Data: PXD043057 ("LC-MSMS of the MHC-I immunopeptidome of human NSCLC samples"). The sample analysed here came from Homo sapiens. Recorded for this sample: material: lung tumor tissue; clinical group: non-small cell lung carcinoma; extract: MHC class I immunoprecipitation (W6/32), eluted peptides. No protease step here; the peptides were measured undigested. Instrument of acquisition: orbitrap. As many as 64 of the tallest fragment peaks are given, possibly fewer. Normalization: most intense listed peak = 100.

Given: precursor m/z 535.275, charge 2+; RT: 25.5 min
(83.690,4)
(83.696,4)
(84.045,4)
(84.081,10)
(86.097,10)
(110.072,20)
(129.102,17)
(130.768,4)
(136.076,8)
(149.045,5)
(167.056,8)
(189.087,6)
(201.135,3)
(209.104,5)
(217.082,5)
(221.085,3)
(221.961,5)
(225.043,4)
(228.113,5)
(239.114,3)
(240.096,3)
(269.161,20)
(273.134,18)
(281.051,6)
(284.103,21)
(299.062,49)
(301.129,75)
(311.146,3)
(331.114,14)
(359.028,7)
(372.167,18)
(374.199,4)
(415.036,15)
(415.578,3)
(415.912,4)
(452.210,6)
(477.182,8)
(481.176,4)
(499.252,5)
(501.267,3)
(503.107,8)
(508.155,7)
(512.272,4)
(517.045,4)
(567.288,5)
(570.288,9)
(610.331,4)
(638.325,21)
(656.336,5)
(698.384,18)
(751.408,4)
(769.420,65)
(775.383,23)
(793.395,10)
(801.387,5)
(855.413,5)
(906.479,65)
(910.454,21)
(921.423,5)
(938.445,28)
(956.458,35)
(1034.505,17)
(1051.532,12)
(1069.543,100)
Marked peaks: 1069.543 is p+, 301.129 is b_2+, 906.479 is y_8+, 769.420 is y_7+, 938.445 is b_8+, 910.454 is a_8+, 269.161 is y_2+, 110.072 is imm. H, 698.384 is y_6+, 372.167 is b_3+, 273.134 is a_2+, 86.097 is imm. L/I, 84.081 is imm. K-NH3, 570.288 is y_5+, 136.076 is imm. Y, 801.387 is b_7+, 921.423 is b_8-NH3+, 499.252 is y_4+, 209.104 is HA internal, 84.045 is imm. E-H2O, 751.408 is y_7-H2O+
Best match: YHAKATEHL
Estimated probability: 99%
Chemical formula: C48H72N14O14 | Matched intensity: 57% | Bonds covered: 7 of 8 | Protein match: Apolipoprotein A-I (APOA1, P02647) | Location: 216-224 | Species: Homo sapiens | Neutral mass: 1068.535 Da | Order taken from the database: T6-E7